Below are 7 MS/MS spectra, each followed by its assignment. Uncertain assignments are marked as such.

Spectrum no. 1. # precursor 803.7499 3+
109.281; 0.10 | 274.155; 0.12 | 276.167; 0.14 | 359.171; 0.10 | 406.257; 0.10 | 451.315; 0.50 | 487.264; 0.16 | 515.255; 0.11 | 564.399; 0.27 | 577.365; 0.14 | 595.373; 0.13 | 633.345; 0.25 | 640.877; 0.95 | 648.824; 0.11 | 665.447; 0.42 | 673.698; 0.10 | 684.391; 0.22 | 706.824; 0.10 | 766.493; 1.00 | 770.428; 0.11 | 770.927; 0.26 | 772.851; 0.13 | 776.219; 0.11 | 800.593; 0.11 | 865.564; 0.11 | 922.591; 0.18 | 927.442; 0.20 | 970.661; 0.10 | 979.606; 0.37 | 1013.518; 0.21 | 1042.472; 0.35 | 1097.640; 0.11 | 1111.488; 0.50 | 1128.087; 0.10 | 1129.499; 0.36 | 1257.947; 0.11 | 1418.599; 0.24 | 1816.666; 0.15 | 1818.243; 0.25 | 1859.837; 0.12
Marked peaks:
- internal PGFG, 359.171
- b1, 406.257
- y1, 451.315
- internal PGFGGV, 515.255
- y2, 564.399
- b4-H3PO4, 633.345
- y10^2, 640.877
- y3, 665.447
- y11^2, 684.391
- y4, 766.493
- y5, 865.564
- y6, 922.591
- b6, 927.442
- y7, 979.606
- b7, 1042.472
- b8-H2O, 1111.488
- b8, 1129.499
Peptide: [iTRAQ8plex]-TASS[Phospho]PVDSPGFGGVTTLK[iTRAQ8plex] (0.75) or [iTRAQ8plex]-TAS[Phospho]SPVDSPGFGGVTTLK[iTRAQ8plex] (0.20)
These differ only in where the modification sits.

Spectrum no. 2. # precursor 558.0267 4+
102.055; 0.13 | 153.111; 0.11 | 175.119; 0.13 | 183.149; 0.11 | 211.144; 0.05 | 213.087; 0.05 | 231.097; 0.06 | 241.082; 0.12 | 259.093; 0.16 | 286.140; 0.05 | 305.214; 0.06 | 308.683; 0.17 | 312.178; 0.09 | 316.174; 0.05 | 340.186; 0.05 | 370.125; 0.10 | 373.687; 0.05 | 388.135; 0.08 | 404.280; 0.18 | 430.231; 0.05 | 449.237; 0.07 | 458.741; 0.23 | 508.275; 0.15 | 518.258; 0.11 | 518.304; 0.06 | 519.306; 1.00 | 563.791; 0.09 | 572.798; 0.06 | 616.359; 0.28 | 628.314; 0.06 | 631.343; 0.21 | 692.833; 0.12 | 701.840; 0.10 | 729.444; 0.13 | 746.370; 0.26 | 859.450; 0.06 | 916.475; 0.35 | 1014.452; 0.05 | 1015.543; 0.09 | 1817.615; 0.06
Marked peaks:
- imm E, 102.055
- y1, 175.119
- internal PL-CO, 183.149
- internal PL, 211.144
- internal DP, 213.087
- internal EE-CO, 231.097
- internal EE-H2O, 241.082
- internal EE, 259.093
- internal EVG, 286.140
- tag ion, 305.214
- y2, 312.178
- y5-H3PO4^2, 316.174
- internal PLE, 340.186
- internal EEE-H2O, 370.125
- y6-H3PO4^2, 373.687
- internal EEE, 388.135
- b1, 404.280
- y7-H3PO4^2, 430.231
- y3, 449.237
- y8-H3PO4^2, 458.741
- y9-H3PO4^2, 508.275
- y4-H3PO4, 518.258
- b2, 519.306
- y10-H3PO4^2, 572.798
- b3, 616.359
- y5-H3PO4, 631.343
- y12-H3PO4^2, 701.840
- b4, 729.444
- y6-H3PO4, 746.370
- y7-H3PO4, 859.450
- y8-H3PO4, 916.475
- y8, 1014.452
- y9-H3PO4, 1015.543
Peptide: [iTRAQ8plex]-VDPLEEEVGLDIS[Phospho]HHR (0.99)
Formula: C86[13C]7H150N26[15N]O34P | Theoretical neutral mass: 2228.0781 Da

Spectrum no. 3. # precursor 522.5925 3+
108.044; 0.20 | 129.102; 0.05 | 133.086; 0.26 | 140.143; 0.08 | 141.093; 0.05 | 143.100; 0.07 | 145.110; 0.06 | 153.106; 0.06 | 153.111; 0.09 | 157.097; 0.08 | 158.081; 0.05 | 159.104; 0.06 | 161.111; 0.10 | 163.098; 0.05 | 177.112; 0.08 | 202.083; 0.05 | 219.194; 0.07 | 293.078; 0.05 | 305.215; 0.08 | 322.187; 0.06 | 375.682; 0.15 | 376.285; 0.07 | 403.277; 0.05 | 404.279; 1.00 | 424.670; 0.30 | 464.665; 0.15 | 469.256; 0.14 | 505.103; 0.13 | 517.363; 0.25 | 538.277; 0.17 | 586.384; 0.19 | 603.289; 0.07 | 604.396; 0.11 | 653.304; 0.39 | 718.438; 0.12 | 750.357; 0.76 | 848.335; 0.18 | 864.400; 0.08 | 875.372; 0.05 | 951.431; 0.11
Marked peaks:
- internal SN, 202.083
- tag ion, 305.215
- y2, 322.187
- y6-H3PO4^2, 375.682
- a1, 376.285
- b1, 404.279
- y6^2, 424.670
- y3, 469.256
- b2, 517.363
- y4-H3PO4, 538.277
- b3-H2O, 586.384
- b3, 604.396
- y5-H3PO4, 653.304
- b4, 718.438
- y6-H3PO4, 750.357
- y6, 848.335
- y7-H3PO4, 864.400
- y8-H3PO4, 951.431
Peptide: [iTRAQ8plex]-VISNPDS[Phospho]FRF (0.99)
Formula: C61[13C]7H105N17[15N]O22P | Theoretical neutral mass: 1564.7594 Da

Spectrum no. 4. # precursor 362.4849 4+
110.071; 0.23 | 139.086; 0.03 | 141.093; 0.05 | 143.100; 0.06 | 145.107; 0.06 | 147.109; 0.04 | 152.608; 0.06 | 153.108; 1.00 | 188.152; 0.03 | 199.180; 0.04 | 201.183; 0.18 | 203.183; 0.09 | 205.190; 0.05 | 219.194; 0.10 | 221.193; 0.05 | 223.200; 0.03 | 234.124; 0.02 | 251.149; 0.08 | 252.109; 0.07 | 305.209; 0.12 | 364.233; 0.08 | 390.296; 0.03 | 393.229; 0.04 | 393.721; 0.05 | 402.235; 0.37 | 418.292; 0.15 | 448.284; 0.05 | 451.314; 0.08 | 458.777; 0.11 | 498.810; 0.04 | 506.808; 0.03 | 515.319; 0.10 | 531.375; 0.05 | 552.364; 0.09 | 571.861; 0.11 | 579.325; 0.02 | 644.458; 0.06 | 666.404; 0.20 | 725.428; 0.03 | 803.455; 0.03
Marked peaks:
- imm H, 110.071
- internal LH, 251.149
- internal HN, 252.109
- tag ion, 305.209
- internal LLH, 364.233
- a1, 390.296
- y4-H2O^2, 393.229
- y4-NH3^2, 393.721
- y4^2, 402.235
- b1, 418.292
- b5^2, 448.284
- y1, 451.314
- y5^2, 458.777
- b6^2, 498.810
- y6-NH3^2, 506.808
- y6^2, 515.319
- b2, 531.375
- y2, 552.364
- b3, 644.458
- y3, 666.404
- y4, 803.455
Peptide: [iTRAQ8plex]-ILLHNTK[iTRAQ8plex] (0.99)
Formula: C52[13C]14H115N17[15N]2O16 | Theoretical neutral mass: 1445.9180 Da

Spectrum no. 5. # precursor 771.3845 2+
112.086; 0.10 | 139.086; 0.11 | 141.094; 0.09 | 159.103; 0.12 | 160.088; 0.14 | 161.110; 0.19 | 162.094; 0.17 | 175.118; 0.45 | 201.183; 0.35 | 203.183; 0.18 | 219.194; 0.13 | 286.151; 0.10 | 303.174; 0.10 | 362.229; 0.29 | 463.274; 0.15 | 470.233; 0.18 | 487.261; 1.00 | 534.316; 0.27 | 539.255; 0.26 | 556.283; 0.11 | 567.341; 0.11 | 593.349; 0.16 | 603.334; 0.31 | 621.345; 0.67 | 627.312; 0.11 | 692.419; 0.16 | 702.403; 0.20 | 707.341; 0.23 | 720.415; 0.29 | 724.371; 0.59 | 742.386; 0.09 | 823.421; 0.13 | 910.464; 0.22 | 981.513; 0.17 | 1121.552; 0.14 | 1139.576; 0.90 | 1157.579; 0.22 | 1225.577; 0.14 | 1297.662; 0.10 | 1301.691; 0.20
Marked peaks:
- imm R-NH3, 112.086
- y1, 175.118
- y2-NH3, 286.151
- y2, 303.174
- b1, 362.229
- b2, 463.274
- y4-NH3, 470.233
- y4, 487.261
- b3, 534.316
- y5-H3PO4, 556.283
- a4, 593.349
- b4-H2O, 603.334
- b4, 621.345
- y6-H3PO4, 627.312
- a5, 692.419
- b5-H2O, 702.403
- b5, 720.415
- y7-H3PO4, 724.371
- y8-H3PO4, 823.421
- y9-H3PO4, 910.464
- y10-H3PO4, 981.513
Peptide: [iTRAQ8plex]-GTASVPAS[Phospho]PSQR (0.99)
Formula: C54[13C]7H105N19[15N]O24P | Theoretical neutral mass: 1540.7553 Da

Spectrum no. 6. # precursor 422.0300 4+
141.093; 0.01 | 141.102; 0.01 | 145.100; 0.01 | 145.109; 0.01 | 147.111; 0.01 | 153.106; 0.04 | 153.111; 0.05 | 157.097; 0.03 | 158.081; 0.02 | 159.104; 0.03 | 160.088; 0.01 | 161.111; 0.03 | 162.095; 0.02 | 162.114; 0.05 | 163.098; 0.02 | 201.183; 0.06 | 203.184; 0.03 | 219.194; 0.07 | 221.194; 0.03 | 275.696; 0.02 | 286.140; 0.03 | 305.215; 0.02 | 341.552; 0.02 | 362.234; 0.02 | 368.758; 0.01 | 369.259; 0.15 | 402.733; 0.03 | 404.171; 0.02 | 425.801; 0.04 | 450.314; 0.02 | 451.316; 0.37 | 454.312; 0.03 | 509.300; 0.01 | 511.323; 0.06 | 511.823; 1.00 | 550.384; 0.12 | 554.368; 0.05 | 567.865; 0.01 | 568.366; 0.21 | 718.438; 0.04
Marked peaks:
- y2^2, 275.696
- internal LGD, 286.140
- tag ion, 305.215
- b1^2, 369.259
- b2^2, 425.801
- y1, 451.316
- b3^2, 454.312
- b4^2, 511.823
- y2, 550.384
- b5^2, 568.366
Peptide: [iTRAQ8plex]-K[iTRAQ8plex]LGDIVK[iTRAQ8plex] (0.99)
Formula: C56[13C]21H137N18[15N]3O19 | Theoretical neutral mass: 1684.1015 Da

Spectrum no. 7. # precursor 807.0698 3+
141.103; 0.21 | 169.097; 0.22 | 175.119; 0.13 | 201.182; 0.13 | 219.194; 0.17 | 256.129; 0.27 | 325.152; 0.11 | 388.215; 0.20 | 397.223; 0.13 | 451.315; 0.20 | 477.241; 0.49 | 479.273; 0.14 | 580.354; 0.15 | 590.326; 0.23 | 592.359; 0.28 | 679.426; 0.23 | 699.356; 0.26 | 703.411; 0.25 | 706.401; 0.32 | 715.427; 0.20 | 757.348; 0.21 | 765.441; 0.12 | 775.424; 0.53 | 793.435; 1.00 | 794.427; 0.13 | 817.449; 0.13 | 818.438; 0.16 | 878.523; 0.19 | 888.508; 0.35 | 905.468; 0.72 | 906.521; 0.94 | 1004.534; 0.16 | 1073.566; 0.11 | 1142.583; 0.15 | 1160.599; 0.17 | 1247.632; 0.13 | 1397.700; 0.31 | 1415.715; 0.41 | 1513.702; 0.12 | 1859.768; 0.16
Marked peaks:
- internal PA-CO, 141.103
- internal PA, 169.097
- y1, 175.119
- internal PAS, 256.129
- y4, 477.241
- b2, 479.273
- y5, 590.326
- b3, 592.359
- y6, 703.411
- b4, 706.401
- y14^2, 757.348
- a5, 765.441
- b5-H2O, 775.424
- b5, 793.435
- b5 iso1, 794.427
- y7, 818.438
- a6, 878.523
- b6-H2O, 888.508
- y8, 905.468
- b6, 906.521
- y9, 1004.534
- y10-H3PO4, 1073.566
- y11-H3PO4, 1160.599
- y12-H3PO4, 1247.632
- y14, 1513.702
Peptide: [iTRAQ8plex]-SSLNSIPASSS[Phospho]VSDLLSSQR (0.80) or [iTRAQ8plex]-SSLNSIPASS[Phospho]SVSDLLSSQR (0.10)
These differ only in where the modification sits.

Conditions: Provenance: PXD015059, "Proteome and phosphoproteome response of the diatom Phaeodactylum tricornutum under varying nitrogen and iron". The specimen is from Phaeodactylum tricornutum. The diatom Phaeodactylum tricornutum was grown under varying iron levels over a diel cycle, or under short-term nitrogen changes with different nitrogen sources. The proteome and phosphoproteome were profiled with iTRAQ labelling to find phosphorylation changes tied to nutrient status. Run on LTQ Orbitrap Velos.